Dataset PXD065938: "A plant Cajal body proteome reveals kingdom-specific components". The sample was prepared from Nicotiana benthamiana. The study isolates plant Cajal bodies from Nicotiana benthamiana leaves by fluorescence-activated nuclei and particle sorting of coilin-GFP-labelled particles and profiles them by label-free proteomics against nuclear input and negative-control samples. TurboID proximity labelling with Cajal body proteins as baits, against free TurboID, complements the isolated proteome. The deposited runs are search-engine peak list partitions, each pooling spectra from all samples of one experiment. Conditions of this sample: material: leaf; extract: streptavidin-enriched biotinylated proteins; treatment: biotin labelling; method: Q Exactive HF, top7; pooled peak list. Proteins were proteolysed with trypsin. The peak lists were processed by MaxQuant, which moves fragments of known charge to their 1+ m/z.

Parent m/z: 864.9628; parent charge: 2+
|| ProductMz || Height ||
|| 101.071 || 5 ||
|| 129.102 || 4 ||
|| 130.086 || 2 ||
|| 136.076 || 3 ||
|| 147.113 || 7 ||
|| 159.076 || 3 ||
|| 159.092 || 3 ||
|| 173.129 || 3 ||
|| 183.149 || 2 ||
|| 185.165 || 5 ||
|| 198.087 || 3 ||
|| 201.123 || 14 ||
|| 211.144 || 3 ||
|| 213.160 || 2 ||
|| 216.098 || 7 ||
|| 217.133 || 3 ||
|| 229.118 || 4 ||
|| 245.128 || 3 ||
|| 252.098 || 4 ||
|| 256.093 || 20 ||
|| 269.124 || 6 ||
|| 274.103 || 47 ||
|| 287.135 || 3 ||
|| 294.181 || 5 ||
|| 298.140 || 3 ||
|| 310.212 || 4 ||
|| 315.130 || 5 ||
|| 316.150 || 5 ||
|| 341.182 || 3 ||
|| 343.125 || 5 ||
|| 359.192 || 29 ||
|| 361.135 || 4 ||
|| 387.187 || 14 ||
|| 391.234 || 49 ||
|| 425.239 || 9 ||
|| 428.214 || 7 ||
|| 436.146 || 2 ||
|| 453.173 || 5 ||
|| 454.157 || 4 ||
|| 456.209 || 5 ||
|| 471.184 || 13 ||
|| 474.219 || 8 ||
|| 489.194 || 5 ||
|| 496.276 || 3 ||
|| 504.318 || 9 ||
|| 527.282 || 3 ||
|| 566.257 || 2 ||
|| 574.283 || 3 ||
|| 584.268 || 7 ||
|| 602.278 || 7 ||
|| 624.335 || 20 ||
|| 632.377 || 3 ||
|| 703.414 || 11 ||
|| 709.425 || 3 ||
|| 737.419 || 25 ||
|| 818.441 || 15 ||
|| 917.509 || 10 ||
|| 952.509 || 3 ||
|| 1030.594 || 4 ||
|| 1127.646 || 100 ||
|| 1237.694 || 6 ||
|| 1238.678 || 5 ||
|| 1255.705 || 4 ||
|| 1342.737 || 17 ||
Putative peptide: ASDISQPLVDAQIPFK - high, 99%
Molecular formula: C78H125N19O25
Theoretical neutral mass: 1727.9094 Da
Precursor mass error: +1.0 ppm
Intensity explained: 84%
Backbone bonds with an ion: 14 of 15
From protein: Uncharacterized protein LOC104218860 (LOC104218860, A0A1U7VN04)
Position in protein: 123-138
Matched peaks: y1 147.113, y2 294.181, y3 391.234, y4 504.318, y5 632.377, y6 703.414, y7 818.441, y8 917.509, y9 1030.594, y10 1127.646, y11 1255.705, y12 1342.737, b2 159.076, b3 274.103, b4 387.187, b5 474.219, b6 602.278, y1-H2O 129.102, y1-NH3 130.086, y11-H2O 1237.694, y11-NH3 1238.678, b3-H2O 256.093, b5-H2O 456.209, b6-H2O 584.268, a4 359.192, a6 574.283, int(IS-CO) 173.129, int(PL-CO) 183.149, int(LV-CO) 185.165, int(SQ-H2O) 198.087, int(IS) 201.123, int(PL) 211.144, int(LV) 213.160, int(SQ) 216.098, int(PF-CO) 217.133, int(DI) 229.118, int(PF) 245.128, int(SDI-H2O) 298.140, int(PLV) 310.212, int(DAQ) 315.130, int(SDI) 316.150, int(PLVD) 425.239, int(DAQI) 428.214, int(PLVDA) 496.276, int(PLVDAQ) 624.335, Imm-Q 101.071